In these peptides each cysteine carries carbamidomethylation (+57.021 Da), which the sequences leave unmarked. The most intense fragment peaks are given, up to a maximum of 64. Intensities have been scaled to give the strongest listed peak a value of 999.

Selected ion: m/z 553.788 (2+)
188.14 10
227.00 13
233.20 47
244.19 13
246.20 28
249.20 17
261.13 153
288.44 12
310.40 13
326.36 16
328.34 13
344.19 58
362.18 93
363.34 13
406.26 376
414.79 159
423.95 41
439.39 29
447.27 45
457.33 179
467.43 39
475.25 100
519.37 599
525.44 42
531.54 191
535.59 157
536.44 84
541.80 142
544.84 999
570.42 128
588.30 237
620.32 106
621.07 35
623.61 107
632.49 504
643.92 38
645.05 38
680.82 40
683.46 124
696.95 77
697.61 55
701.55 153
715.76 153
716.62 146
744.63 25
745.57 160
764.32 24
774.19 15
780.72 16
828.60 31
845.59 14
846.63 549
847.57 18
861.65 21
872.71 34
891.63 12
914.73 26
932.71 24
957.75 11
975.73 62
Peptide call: METLLLCAR
Chance of being right: 99%
Modifications: only the fixed ones | Calculated monoisotopic mass: 1105.5624 Da | Matched intensity: 74% | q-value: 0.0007 | Protein match: Acyl-CoA dehydrogenase-related protein (NWMN_2186, A0A0H3KA00)
Explained peaks:
- a(2), 233.20
- y(2), 246.20
- b(2), 261.13
- b(3)-18, 344.19
- b(3), 362.18
- b(3) M+1, 363.34
- y(3), 406.26
- y(7)-18^2, 414.79
- y(7)^2, 423.95
- a(4), 447.27
- b(4)-18, 457.33
- b(4), 475.25
- y(4), 519.37
- precursor-18^2, 544.84
- b(5)-18, 570.42
- b(5), 588.30
- y(5), 632.49
- b(6)-18, 683.46
- b(6), 701.55
- y(6), 745.57
- y(7)-18, 828.60
- y(7), 846.63
- y(7) M+1, 847.57
- b(7), 861.65
- b(8)-18, 914.73
- b(8), 932.71
- y(8), 975.73

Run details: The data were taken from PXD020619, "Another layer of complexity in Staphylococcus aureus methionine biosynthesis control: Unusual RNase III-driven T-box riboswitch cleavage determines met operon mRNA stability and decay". The sample was obtained from Staphylococcus aureus subsp. aureus str. Newman. Experimental condition: strain: Newman; material: cells; medium: chemically defined medium without methionine; treatment: methionine addition after methionine deprivation; dose: 10 mM methionine. Digest: trypsin. Fragment m/z values are accurate only to about 0.5.